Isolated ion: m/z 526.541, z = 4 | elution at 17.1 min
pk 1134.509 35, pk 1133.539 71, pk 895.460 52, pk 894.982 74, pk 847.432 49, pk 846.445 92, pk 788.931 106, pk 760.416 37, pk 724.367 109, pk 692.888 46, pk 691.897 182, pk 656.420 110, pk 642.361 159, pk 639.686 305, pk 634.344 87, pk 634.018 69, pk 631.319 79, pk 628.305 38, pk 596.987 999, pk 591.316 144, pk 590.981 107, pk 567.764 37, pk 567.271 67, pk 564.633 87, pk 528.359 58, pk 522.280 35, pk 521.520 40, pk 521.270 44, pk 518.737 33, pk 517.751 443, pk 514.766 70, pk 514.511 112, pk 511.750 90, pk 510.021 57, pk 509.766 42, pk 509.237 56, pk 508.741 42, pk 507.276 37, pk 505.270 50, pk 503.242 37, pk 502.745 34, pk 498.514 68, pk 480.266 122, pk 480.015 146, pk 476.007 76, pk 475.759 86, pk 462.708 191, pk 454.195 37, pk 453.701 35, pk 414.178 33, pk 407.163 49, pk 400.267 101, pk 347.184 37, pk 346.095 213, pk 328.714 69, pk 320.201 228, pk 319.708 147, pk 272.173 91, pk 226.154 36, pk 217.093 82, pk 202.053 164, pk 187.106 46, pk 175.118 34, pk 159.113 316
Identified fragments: y1 at 175.118; y2 at 272.173; y3 at 400.267; y4 at 528.359; y5 at 656.420; y5^2 at 328.714; y11^2 at 642.361; y12^2 at 691.897; y13^2 at 760.416; y14^2 at 788.931; y15^2 at 846.445; y15^3 at 564.633; y16^2 at 894.982; y16^3 at 596.987; y17^3 at 639.686; y17^4 at 480.015; b2 at 187.106; b14^2 at 724.367; y5-NH3^2 at 320.201; b6-NH3 at 567.271; a2 at 159.113; precursor-NH3^4 at 522.280; int KP at 226.154; int HVSR at 480.266
Candidate sequences:
1) SVKPDGHVSRTPADQKKPR (prob. 99%)
Modifications: none
Chemical formula: C89H151N31O28
Monoisotopic mass: 2102.1345 Da
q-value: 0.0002
Taxon: Mus musculus
Observed mass: 2102.135 Da

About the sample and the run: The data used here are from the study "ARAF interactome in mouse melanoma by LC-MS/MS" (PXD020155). The sample is from Mus musculus. Conditions of this sample: strain: NRAS-mutated mouse melanoma cells; material: cultured melanoma cells; medium: HAM F-12 with 10% fetal bovine serum; extract: anti-ARAF immunoprecipitation, on-bead tryptic digest. The enzyme used for digestion was trypsin. Recorded with HCD fragmentation (instrument: Q Exactive HF-X).